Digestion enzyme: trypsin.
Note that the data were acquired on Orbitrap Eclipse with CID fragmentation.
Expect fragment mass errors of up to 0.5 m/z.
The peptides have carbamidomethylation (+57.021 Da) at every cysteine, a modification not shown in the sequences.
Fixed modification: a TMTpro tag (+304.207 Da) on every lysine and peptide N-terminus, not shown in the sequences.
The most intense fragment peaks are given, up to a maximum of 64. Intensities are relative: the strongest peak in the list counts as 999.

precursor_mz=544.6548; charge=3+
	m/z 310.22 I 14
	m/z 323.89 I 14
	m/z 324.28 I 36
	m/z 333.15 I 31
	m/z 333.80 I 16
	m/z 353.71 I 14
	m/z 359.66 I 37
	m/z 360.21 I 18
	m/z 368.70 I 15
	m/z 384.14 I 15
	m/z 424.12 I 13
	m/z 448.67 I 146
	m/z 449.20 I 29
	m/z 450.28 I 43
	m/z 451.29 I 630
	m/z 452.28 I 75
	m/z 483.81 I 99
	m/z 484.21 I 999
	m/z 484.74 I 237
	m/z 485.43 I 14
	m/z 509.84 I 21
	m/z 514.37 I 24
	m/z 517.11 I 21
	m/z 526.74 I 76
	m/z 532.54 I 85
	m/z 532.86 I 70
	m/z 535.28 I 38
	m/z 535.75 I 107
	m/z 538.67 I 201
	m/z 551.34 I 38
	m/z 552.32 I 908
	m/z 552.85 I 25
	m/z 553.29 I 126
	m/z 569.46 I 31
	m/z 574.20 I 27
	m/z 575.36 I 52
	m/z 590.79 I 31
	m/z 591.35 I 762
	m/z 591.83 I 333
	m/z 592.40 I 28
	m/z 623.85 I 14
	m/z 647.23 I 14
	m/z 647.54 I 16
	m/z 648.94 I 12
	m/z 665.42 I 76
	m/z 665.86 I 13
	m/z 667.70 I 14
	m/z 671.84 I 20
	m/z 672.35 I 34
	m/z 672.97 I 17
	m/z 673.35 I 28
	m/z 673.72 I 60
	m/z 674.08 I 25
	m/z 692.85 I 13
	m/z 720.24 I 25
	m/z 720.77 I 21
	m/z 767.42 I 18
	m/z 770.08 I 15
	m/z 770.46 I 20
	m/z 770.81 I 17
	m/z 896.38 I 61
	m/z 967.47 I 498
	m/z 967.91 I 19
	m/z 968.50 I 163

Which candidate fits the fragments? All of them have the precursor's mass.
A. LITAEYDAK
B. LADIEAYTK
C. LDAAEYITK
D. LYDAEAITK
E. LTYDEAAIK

LYDAEAITK, choice D. Tally of matched b and y ions: 2 for A, 3 for B, 7 for C, 9 for D and 2 for E.

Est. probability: 0.99
Assigned peaks: 451.29 = y1, 552.32 = y2, 665.42 = y3, 767.42 = b4, 896.38 = b5, 448.67 = b5 2+, 967.47 = b6, 484.21 = b6 2+, 591.35 = b8 2+, 535.28 = y2-NH3, 538.67 = prec-H2O 3+, 452.28 = y1 isotope